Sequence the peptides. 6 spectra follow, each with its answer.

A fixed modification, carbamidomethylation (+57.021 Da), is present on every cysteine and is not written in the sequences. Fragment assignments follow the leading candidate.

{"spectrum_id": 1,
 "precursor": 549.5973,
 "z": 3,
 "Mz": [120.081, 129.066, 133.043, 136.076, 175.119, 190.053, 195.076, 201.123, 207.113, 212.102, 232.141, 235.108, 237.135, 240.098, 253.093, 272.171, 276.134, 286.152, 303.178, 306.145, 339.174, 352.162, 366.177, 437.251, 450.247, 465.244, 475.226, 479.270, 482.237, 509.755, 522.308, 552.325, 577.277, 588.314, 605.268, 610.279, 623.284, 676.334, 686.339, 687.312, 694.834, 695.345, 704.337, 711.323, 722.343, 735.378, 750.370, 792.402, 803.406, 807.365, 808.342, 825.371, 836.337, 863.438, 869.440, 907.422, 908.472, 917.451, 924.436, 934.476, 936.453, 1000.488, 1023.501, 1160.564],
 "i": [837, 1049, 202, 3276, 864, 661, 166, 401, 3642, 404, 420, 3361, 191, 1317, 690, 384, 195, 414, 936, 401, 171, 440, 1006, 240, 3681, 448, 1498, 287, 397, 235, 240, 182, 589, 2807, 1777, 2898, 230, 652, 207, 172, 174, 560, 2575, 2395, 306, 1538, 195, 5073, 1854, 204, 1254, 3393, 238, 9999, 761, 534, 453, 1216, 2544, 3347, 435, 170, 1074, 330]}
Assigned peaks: 175.119 (y1); 303.178 (y2); 450.247 (y3); 610.279 (y4); 711.323 (y5); 825.371 (y6); 924.436 (y7); 1023.501 (y8); 1160.564 (y9); 694.834 (y11^2+); 623.284 (b5); 722.343 (b6); 286.152 (y2-NH3); 807.365 (y6-H2O); 808.342 (y6-NH3); 907.422 (y7-NH3); 686.339 (y11-NH3^2+); 750.370 (y12-NH3^2+); 240.098 (b2-H2O); 605.268 (b5-H2O); 704.337 (b6-H2O); 803.406 (b7-H2O); 917.451 (b8-H2O); 509.755 (b9-H2O^2+); 237.135 (internal HV); 253.093 (internal DH); 276.134 (internal FQ); 352.162 (internal DHV); 366.177 (internal LDH); 465.244 (internal LDHV); 120.081 (Imm-F); 133.043 (Imm-C(cam))
Rank 1: EQLDHVVNTCFQR at M+1
ID confidence: very strong
Competing matches: none
Chemical formula: C69H108N22O23S; Bonds covered: 10 of 12; Precursor neutral mass: 1645.770 Da (M+1 peak); Order taken from the database: E1-Q2, L3-D4

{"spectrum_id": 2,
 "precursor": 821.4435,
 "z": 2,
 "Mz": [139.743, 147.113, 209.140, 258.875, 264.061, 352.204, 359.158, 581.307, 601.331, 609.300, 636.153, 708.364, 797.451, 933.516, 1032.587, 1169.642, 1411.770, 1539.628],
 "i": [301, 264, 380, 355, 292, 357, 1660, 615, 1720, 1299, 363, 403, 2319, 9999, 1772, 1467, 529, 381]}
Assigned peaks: 933.516 (y8); 1032.587 (y9); 1169.642 (y10); 1411.770 (y12); 359.158 (b3); 609.300 (b5); 708.364 (b6); 581.307 (a5)
Rank 1: TQELHVPNYASILR at M+1
ID confidence: strong
Competing matches: none
Chemical formula: C73H117N21O22; Bonds covered: 5 of 13; Protein: Nuclear pore complex protein Nup153 (LOC113506133, A0A7E5WVF1); Precursor neutral mass: 1640.872 Da (M+1 peak); Order taken from the database: T1-Q2, P7-R14

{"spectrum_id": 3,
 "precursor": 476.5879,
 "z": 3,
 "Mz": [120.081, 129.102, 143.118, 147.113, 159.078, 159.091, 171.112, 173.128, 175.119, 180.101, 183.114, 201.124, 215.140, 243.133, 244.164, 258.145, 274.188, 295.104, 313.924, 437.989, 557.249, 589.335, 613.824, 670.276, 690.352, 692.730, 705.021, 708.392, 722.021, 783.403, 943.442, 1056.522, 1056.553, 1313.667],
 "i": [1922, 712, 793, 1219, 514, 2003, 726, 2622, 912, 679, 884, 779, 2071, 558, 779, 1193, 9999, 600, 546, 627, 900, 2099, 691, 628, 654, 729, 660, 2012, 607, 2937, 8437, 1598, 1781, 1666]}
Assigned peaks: 175.119 (y1); 274.188 (y2); 589.335 (y5); 783.403 (y7); 943.442 (y8); 1056.522 (y9); 613.824 (y11^2+); 1313.667 (y12); 201.124 (b2); 183.114 (b2-H2O); 173.128 (a2); 244.164 (a3); 143.118 (internal AV-CO); 159.078 (internal SA); 171.112 (internal AV); 258.145 (internal SAV)
Rank 1: LSAVLCGHSLDVR at M+1
ID confidence: very strong
Competing matches: none
Chemical formula: C60H103N19O19S; Bonds covered: 8 of 12; Precursor neutral mass: 1426.742 Da (M+1 peak); Order taken from the database: A3-V4, G7-H8, S9-D11

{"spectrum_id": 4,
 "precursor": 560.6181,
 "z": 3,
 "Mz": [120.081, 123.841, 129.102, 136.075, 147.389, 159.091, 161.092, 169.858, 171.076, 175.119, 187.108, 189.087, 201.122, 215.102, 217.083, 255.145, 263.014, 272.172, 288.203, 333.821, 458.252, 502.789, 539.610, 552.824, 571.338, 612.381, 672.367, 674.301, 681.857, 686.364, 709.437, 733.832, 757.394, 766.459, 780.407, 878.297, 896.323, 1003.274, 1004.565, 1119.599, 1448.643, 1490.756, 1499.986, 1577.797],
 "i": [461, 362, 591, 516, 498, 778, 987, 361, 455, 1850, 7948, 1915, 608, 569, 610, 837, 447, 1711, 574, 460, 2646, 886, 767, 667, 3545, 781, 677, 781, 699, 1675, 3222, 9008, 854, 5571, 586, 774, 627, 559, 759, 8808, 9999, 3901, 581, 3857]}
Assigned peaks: 175.119 (y1); 288.203 (y2); 612.381 (y5); 709.437 (y6); 766.459 (y7); 1004.565 (y9); 502.789 (y9^2+); 1490.756 (y13); 1577.797 (y14); 189.087 (b2); 171.076 (b2-H2O); 161.092 (a2)
Rank 1: TSEEEVTHGPPLNLR at M+1
ID confidence: very strong
Competing matches: none
Chemical formula: C71H115N21O26; Bonds covered: 8 of 14; Protein: Hemolin (LOC113504177, A0A7E5WPS0); Precursor neutral mass: 1678.832 Da (M+1 peak); Order taken from the database: E3-V6, T7-H8, P11-N13

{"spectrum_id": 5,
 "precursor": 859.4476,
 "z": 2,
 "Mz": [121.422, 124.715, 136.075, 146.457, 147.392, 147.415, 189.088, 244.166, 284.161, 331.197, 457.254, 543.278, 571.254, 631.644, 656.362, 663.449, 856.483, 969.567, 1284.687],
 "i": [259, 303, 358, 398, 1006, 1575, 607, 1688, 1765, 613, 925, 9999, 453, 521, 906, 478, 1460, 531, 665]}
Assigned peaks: 244.166 (y2); 331.197 (y3); 543.278 (y5); 656.362 (y6); 856.483 (y8); 969.567 (y9); 1284.687 (y12); 189.088 (b2); 284.161 (b3-H2O)
Rank 1: TSIMNSNLSLIPDSPK at M+1
ID confidence: very strong
Competing matches: none
Chemical formula: C73H125N19O26S; Bonds covered: 8 of 15; Precursor neutral mass: 1716.881 Da (M+1 peak); Order taken from the database: T1-S2, I3-M4, N5-N7, S9-L10, P12-D13, P15-K16

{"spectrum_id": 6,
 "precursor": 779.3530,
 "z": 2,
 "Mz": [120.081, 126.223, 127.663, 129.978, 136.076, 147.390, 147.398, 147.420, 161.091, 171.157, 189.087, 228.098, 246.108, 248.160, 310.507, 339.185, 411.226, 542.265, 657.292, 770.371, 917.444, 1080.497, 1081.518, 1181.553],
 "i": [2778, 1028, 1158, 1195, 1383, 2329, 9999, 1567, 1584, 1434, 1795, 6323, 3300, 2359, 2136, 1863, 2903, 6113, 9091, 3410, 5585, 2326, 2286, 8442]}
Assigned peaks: 248.160 (y2); 411.226 (y3); 542.265 (y4); 657.292 (y5); 770.371 (y6); 917.444 (y7); 1080.497 (y8); 1181.553 (y9); 189.087 (b2); 246.108 (b3); 228.098 (b3-H2O); 161.091 (a2); 120.081 (Imm-F); 136.076 (Imm-Y)
Rank 1: STGMTYFLN[+0.9840]MYTK
ID confidence: very strong
Competing matches: none
Chemical formula: C70H104N14O22S2; Bonds covered: 10 of 12; Precursor neutral mass: 1556.691 Da; Order taken from the database: S1-T2, T12-K13

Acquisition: Species in the dataset: Spodoptera frugiperda and Trichoplusia ni. Digestion enzyme: trypsin. Processing: isotope clusters collapsed and converted to charge 1; other peaks left as measured.